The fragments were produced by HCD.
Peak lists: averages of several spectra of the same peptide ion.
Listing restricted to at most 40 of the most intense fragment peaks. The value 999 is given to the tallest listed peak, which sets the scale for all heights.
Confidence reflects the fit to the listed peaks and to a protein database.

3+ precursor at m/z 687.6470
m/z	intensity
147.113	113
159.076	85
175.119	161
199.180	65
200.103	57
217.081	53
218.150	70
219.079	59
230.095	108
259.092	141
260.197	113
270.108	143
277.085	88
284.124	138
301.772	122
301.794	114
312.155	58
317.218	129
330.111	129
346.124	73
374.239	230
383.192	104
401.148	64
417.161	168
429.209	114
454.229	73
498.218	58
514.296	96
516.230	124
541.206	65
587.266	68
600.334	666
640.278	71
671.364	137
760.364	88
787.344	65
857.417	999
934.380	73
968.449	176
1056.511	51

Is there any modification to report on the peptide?
Yes. Modification list: oxidation on M9 and carbamidomethylation on C14.

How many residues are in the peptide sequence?
Residues: 20.

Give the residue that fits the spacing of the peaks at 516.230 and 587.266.
A difference of 71.036 is observed; it matches alanine (A), residue mass 71.037.

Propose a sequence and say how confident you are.
ASEEVAAEM[+15.9949]AAQPC[+57.0215]PGEVAK (0.99)

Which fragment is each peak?
y8 = 857.417 | y6 = 600.334 | y9-17 = 968.449 | b4 = 417.161 | b3-18 = 270.108 | int(EE) = 259.092 | int(PGE) = 284.124 | y3 = 317.218 | b5 = 516.230 | y8^2+ = 429.209 | y1 = 147.113 | int(PGEV) = 383.192 | int(EM[+15.9949]) = 277.085 | y7 = 760.364 | b2 = 159.076 | int(SEE) = 346.124 | int(PGEVA) = 454.229 | b9 = 934.380 | int(PC[+57.0215]PGEV) = 640.278 | y2 = 218.150 | b6 = 587.266 | int(PC[+57.0215]PGE) = 541.206 | b8 = 787.344 | int(M[+15.9949]A) = 219.079 | b5-18 = 498.218 | int(AQ) = 200.103 | int(SE) = 217.081 | y10 = 1056.511

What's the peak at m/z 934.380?
m/z 934.380 is identified as b9, representing the first 9 residues (ASEEVAAEM), charge 1+.

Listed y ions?
y1, y2, y3, y6, y7, y8 and y10.

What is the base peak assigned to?
You are looking at y8 at m/z 857.417, which corresponds to the last 8 residues (PCPGEVAK), charge 1+.